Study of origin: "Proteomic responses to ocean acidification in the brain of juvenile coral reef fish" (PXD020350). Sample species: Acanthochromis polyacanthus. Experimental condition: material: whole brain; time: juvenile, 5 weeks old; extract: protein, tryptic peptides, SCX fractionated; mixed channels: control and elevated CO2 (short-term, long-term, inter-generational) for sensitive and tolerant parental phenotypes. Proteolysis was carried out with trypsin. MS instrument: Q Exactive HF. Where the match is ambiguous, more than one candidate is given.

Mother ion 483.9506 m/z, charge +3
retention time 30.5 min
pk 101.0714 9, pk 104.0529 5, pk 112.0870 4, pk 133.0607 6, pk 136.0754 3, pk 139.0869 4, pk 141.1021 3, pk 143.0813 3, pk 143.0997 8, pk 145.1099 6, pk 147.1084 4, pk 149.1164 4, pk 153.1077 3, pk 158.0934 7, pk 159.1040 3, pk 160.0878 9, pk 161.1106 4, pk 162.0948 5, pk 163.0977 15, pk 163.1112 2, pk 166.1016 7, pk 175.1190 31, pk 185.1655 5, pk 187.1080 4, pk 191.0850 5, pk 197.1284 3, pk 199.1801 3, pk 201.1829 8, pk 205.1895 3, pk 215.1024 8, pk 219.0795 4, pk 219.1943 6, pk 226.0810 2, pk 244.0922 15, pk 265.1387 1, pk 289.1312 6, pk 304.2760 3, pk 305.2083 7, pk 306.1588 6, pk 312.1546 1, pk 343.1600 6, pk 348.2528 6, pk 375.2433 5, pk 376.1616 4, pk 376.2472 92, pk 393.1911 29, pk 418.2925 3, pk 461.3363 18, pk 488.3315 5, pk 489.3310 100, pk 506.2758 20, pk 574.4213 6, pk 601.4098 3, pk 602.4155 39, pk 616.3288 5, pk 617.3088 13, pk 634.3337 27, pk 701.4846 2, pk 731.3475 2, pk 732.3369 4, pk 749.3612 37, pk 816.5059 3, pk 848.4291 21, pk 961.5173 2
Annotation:
101.0714: Q immonium
104.0529: M immonium
112.0870: R-NH3 immonium
158.0934: y1-NH3
175.1190: y1
187.1080: int. VD-CO
191.0850: int. SM-CO
215.1024: int. VD
219.0795: int. SM
244.0922: int. DQ
289.1312: y2-NH3
306.1588: y2
343.1600: int. VDQ
348.2528: a1
376.1616: y3-NH3
376.2472: b1
393.1911: y3
461.3363: a2
489.3310: b2
506.2758: y4
574.4213: a3
602.4155: b3
616.3288: y5-H2O
617.3088: y5-NH3
634.3337: y5
701.4846: b4
731.3475: y6-H2O
732.3369: y6-NH3
749.3612: y6
816.5059: b5
848.4291: y7
961.5173: y8
Peptide call: [iTRAQ8plex]-ALIVDQLSMR
Confidence in the match: 99%
Formula: C56[13C]7H112N17[15N]O18S
Theoretical neutral mass: 1448.8328 Da
Precursor mass error: -1.9 ppm
Matched intensity: 78%
Bonds covered: 9 of 9
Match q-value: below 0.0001